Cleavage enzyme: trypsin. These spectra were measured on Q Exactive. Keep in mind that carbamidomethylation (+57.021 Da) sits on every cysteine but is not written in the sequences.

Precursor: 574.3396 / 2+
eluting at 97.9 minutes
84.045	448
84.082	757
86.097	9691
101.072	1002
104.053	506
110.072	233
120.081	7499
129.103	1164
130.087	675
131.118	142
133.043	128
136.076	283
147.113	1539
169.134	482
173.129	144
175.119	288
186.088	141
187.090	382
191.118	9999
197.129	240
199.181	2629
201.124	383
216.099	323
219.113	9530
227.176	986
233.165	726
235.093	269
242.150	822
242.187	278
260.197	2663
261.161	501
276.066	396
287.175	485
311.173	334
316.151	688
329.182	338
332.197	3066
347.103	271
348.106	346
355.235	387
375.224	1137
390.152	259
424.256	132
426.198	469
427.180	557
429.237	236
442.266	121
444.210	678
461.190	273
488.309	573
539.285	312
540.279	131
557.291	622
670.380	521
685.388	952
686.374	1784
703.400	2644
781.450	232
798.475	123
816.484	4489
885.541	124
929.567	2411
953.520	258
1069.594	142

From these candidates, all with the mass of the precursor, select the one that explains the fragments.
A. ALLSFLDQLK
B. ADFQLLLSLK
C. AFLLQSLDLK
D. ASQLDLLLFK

C, sequence AFLLQSLDLK.

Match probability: 99%
Peak assignments:
| m/z | ion |
|---|---|
| 84.045 | Q-NH3 immonium |
| 84.082 | K-NH3 immonium |
| 86.097 | L/I immonium |
| 101.072 | Q immonium |
| 120.081 | F immonium |
| 129.103 | y(1)-H2O |
| 130.087 | y(1)-NH3 |
| 147.113 | y(1) |
| 173.129 | internal SL-CO |
| 191.118 | a(2) |
| 199.181 | internal LL-CO |
| 201.124 | internal SL |
| 216.099 | internal QS |
| 219.113 | b(2) |
| 227.176 | internal LL |
| 233.165 | internal FL-CO |
| 242.150 | internal LQ |
| 242.187 | y(2)-H2O |
| 260.197 | y(2) |
| 261.161 | internal FL |
| 311.173 | internal LQS-H2O |
| 316.151 | internal SLD |
| 329.182 | internal LQS |
| 332.197 | b(3) |
| 355.235 | internal LLQ |
| 375.224 | y(3) |
| 429.237 | internal SLDL |
| 442.266 | internal LLQS |
| 444.210 | internal QSLD |
| 488.309 | y(4) |
| 685.388 | y(6)-H2O |
| 686.374 | y(6)-NH3 |
| 703.400 | y(6) |
| 798.475 | y(7)-H2O |
| 816.484 | y(7) |
| 929.567 | y(8) |